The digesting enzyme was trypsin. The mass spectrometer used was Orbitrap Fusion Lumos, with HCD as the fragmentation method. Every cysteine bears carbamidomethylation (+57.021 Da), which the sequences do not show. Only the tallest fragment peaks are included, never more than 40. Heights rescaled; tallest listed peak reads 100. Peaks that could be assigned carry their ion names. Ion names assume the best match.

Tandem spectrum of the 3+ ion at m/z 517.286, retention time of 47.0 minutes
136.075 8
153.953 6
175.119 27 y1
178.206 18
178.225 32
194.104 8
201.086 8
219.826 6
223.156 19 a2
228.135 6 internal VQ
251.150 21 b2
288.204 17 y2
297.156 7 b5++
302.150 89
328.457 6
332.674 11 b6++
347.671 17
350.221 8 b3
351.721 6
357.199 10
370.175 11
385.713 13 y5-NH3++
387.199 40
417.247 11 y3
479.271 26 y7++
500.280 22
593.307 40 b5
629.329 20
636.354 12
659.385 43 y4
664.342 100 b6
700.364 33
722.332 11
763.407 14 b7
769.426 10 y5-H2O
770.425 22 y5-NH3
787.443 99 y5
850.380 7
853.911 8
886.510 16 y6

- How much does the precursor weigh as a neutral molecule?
  Subtract 1.00728 from the m/z and multiply the result by 3: 1548.836 Da.

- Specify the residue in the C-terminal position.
  Arginine (R).

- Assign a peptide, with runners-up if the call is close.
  {"HIVENAVQK[GG]ELR": "99%"}

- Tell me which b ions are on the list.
  b2, b3, b5, b6 and b7.

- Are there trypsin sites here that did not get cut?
  None were missed.

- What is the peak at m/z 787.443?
  m/z 787.443 is assigned as y5, that is, the last 5 residues (QKELR), charge 1+.